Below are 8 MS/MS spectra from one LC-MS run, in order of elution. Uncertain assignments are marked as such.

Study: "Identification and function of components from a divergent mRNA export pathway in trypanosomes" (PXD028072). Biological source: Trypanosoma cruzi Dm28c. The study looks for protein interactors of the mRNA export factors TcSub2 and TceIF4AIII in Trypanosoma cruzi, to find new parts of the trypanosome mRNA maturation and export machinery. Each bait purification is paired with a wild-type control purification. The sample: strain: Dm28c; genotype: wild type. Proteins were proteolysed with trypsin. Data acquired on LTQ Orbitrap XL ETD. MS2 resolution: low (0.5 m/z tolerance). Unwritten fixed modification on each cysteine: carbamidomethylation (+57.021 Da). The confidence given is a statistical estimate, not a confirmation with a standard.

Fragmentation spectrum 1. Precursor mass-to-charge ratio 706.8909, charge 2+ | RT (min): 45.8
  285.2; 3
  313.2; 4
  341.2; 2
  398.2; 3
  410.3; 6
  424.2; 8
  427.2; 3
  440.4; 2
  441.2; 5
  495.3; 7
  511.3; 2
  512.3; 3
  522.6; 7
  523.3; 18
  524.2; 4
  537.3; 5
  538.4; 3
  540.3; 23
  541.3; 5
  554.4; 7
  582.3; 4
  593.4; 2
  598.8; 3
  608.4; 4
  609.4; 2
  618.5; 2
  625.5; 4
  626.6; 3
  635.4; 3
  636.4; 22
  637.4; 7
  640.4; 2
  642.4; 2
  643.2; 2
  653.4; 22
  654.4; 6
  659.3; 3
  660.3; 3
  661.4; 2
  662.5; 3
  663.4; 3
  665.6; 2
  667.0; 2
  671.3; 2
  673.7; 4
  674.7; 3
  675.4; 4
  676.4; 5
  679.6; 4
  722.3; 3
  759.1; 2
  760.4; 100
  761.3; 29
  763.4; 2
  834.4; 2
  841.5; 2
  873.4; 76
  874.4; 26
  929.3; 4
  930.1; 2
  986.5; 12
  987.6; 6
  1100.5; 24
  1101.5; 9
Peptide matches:
* AAAVNIIPS[+27.9949]TTGAAK, possible, 40%
* AAAVNIIPST[+27.9949]TGAAK, unlikely, 25%
* AAAVNIIPSTT[+27.9949]GAAK, unlikely, 25%
* other, unlikely, 10%
Marked peaks, taking the likeliest candidate:
a4 285.2
b4 313.2
b5-NH3 410.3
b5 427.2
a6 512.3
b6-NH3 523.3
b6-NH3 13C 524.2
b6 540.3
b6 13C 541.3
b7-H2O 635.4
b7-NH3 636.4
b7-NH3 13C 637.4
b7 653.4
b7 13C 654.4
y8 760.4
y8 13C 761.3
y9 873.4
y9 13C 874.4
y10 986.5
y10 13C 987.6
y11 1100.5
y11 13C 1101.5

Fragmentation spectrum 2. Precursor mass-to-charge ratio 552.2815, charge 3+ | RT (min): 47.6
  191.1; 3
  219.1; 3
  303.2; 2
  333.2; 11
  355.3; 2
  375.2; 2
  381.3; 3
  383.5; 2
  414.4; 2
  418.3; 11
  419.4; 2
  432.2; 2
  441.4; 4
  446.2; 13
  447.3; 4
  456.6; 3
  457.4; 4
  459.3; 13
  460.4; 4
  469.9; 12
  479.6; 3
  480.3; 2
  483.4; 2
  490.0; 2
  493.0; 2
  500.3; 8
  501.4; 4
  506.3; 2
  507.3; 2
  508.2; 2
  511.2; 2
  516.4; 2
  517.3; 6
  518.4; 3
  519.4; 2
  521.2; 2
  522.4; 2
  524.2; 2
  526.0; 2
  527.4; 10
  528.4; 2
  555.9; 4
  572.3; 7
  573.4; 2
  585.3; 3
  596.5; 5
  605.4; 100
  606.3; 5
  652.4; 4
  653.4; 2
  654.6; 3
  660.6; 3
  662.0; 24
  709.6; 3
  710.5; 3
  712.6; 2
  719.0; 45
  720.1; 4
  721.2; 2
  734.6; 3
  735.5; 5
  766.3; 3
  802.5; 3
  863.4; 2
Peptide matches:
* AFNIVGDGN[+0.9840]GHIGVGAR, confident, 98%
Precursor mass error: +0.2 ppm
Marked peaks:
a2 191.1
b2 219.1
b3 333.2
a4 418.3
b4 446.2
b4 13C 447.3
y5 459.3
y5 13C 460.4
y10++ 469.9
y11++ or b5-H2O 527.4
y12++ 555.9
y6 572.3
y6 13C 573.4
b6-NH3 585.3
y13++ 605.4
y14++ 662.0
y7 709.6
y15++ 719.0
y8 766.3

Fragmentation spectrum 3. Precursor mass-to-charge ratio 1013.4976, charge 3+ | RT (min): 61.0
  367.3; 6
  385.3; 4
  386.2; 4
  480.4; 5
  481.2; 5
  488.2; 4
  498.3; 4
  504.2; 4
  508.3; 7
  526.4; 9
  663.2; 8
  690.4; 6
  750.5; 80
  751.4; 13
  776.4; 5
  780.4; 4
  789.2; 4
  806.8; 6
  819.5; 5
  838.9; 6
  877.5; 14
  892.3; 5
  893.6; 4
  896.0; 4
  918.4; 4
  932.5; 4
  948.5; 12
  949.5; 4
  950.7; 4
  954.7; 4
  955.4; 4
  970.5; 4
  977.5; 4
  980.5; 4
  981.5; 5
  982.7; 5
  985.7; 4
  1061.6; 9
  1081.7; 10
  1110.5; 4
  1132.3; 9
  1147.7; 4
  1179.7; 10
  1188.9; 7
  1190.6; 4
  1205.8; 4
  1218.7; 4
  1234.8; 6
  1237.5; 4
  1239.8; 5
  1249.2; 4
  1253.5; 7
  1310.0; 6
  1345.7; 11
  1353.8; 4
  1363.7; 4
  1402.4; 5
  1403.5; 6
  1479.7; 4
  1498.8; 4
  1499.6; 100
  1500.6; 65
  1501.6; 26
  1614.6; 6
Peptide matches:
* EPAHGIMEQIEQPVSTTELATIENATTK, probable, 90%
Precursor mass error: -6.7 ppm
Taxon: Trypanosoma cruzi
Marked peaks:
y6 663.2
y7 776.4
b14++ 780.4
y8 877.5
y9 948.5
y9 13C 949.5
y10 1061.6
b20++ 1081.7
b21++ 1132.3
b22-H2O++ 1179.7
b22++ 1188.9
y11 1190.6
b25++ or b12-H2O 1345.7
b12 1363.7
y14 1479.7

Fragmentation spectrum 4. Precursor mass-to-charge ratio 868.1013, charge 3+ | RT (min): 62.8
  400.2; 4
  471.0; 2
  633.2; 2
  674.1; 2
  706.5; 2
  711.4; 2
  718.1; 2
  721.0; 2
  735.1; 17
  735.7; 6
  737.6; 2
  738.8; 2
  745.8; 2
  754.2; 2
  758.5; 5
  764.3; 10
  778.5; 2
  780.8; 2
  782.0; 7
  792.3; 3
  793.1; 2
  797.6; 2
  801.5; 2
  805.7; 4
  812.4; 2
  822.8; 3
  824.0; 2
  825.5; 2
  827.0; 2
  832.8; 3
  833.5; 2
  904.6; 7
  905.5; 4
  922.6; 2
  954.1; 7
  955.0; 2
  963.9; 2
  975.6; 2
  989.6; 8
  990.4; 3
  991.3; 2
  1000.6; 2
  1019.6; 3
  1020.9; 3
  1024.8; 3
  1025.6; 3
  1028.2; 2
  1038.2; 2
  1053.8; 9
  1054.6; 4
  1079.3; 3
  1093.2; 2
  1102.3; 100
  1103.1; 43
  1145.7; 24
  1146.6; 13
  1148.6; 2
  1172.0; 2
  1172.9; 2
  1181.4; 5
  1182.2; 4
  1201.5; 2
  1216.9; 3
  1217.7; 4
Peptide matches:
* GLAASPGAAVGQIVFDADSAKEWS[+27.9949]AR, possible, 55%
* GLAASPGAAVGQIVFDADS[+27.9949]AKEWSAR, unlikely, 25%
* other, unlikely, 20%
Marked peaks, taking the likeliest candidate:
b5 400.2
y21+++ 735.1
y22+++ 764.3
y16++ 904.6
y17++ 954.1
y18++ 989.6
y20++ 1053.8
y21++ 1102.3
y22++ 1145.7
y23++ 1181.4
y24++ 1216.9

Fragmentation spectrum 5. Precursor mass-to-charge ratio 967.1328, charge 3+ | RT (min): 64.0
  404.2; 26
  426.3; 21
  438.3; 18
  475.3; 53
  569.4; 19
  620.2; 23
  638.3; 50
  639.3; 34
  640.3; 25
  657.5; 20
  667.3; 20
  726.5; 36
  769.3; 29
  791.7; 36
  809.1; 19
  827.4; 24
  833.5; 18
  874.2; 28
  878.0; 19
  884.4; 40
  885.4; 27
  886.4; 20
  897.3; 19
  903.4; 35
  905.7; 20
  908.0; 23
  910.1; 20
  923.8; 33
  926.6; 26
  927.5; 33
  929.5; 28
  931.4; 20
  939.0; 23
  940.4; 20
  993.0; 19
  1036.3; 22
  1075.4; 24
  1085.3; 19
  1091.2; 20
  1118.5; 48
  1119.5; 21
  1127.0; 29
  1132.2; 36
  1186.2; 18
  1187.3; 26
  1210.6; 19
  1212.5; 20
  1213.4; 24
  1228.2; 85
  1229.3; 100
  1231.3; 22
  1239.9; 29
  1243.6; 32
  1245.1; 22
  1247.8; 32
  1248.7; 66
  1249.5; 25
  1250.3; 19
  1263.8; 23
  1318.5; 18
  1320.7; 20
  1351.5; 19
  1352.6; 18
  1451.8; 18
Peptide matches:
* LQIAPSSN[+0.9840]PNETVVMAQFSDMYATQR, unlikely, 30%
* LQIAPSSNPN[+0.9840]ETVVMAQFSDMYATQR, unlikely, 30%
* LQIAPSSNPNETVVMAQFSDMYATQR as its M+1 isotope, unlikely, 30%
* other, unlikely, 10%
Taxon: Trypanosoma cruzi
Marked peaks, taking the likeliest candidate:
y3 404.2
b4 426.3
y4 475.3
y5 638.3
b14++ 726.5
y6 769.3
b15++ 791.7
b16++ 827.4
y7 884.4
y7 13C 885.4
y16++ 939.0
y9 1118.5
y9 13C 1119.5
b22++ 1213.4
b23++ 1248.7
b14 1451.8

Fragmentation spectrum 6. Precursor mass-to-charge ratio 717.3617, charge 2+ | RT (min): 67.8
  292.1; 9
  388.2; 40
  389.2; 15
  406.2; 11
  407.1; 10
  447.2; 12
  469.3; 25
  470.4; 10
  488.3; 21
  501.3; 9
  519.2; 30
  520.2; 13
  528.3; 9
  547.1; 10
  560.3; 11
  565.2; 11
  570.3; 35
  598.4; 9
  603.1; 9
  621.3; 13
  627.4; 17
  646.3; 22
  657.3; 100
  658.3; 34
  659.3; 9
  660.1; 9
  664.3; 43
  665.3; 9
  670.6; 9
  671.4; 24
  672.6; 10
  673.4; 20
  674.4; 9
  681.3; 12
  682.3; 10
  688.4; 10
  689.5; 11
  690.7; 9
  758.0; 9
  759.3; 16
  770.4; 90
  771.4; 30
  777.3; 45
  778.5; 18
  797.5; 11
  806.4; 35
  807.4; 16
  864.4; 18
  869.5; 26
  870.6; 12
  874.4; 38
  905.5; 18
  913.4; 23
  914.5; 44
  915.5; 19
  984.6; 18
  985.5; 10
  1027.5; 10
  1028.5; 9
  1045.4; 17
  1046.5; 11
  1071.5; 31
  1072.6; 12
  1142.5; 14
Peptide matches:
* GYAASDVISTFFR, probable, 90%
Precursor mass error: +7.1 ppm
Taxon: Trypanosoma cruzi
Marked peaks:
b3 292.1
y3 469.3
y3 13C 470.4
b6-H2O 547.1
b6 565.2
y4 570.3
b7-H2O 646.3
y5 657.3
y5 13C 658.3
b7 664.3
b7 13C 665.3
b8-H2O 759.3
y6 770.4
y6 13C 771.4
b8 777.3
b8 13C 778.5
b9 864.4
y7 869.5
y7 13C 870.6
y8 984.6
y8 13C 985.5
y9 1071.5
y9 13C 1072.6
y10 1142.5

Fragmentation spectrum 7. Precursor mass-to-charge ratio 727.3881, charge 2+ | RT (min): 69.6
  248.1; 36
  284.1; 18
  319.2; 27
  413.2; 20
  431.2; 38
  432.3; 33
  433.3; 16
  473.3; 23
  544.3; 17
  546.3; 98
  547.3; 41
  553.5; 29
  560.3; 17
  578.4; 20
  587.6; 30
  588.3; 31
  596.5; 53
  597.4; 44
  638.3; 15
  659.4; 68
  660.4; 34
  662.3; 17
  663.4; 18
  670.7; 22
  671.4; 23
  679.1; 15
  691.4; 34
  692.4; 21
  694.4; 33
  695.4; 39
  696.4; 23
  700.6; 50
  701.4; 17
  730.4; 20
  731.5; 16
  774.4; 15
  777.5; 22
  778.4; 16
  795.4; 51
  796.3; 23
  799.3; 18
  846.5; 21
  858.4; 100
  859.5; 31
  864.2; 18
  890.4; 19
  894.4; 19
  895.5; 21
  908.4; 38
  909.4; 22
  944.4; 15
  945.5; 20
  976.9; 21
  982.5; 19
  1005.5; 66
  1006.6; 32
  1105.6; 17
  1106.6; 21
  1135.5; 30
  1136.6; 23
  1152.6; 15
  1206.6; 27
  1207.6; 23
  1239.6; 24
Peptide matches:
* [+42.0106]-ATSFFQALNIATK, probable, 85%
* other, unlikely, 15%
Precursor mass error: +0.3 ppm
Marked peaks:
y2 248.1
b3-H2O 284.1
y3 319.2
b4-H2O 431.2
y4 432.3
y5 546.3
y5 13C 547.3
y6 659.4
y6 13C 660.4
y7 730.4
b7 795.4
b7 13C 796.3
y8 858.4
y8 13C 859.5
b8-H2O 890.4
b8 908.4
b8 13C 909.4
y9 1005.5
y9 13C 1006.6
b10 1135.5
b10 13C 1136.6
y10 1152.6
b11 1206.6
b11 13C 1207.6
y11 1239.6

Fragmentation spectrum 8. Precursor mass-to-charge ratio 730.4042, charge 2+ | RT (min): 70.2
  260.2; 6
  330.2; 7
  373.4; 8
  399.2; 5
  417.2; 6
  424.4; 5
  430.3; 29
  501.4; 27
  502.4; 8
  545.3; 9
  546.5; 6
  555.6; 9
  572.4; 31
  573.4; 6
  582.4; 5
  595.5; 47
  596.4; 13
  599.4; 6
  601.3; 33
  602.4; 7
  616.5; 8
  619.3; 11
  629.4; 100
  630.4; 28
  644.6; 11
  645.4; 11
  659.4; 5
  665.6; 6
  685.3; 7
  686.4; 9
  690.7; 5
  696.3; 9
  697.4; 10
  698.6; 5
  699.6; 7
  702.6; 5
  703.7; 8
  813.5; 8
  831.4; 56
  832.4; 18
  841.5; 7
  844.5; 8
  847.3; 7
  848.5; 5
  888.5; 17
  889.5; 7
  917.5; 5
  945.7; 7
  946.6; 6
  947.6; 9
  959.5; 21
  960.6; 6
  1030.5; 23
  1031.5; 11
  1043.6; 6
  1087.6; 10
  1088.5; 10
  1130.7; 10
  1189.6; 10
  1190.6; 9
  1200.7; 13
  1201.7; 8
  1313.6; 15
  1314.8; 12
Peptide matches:
* [+27.9949]-STLSDSLVGAAGIIK, likely, 80%
* other, unlikely, 20%
Marked peaks:
y2 260.2
b3 330.2
y3 373.4
b4-H2O 399.2
b4 417.2
y4 430.3
y5 501.4
y5 13C 502.4
y6 572.4
y6 13C 573.4
b6-H2O 601.3
b6-H2O 13C 602.4
b6 619.3
y7 629.4
y7 13C 630.4
b8-H2O 813.5
b8 831.4
b8 13C 832.4
y9 841.5
b9 888.5
b9 13C 889.5
b10 959.5
b10 13C 960.6
b11 1030.5
b11 13C 1031.5
y11 1043.6
b12 1087.6
y12 1130.7
b13 1200.7
b13 13C 1201.7
b14 1313.6
b14 13C 1314.8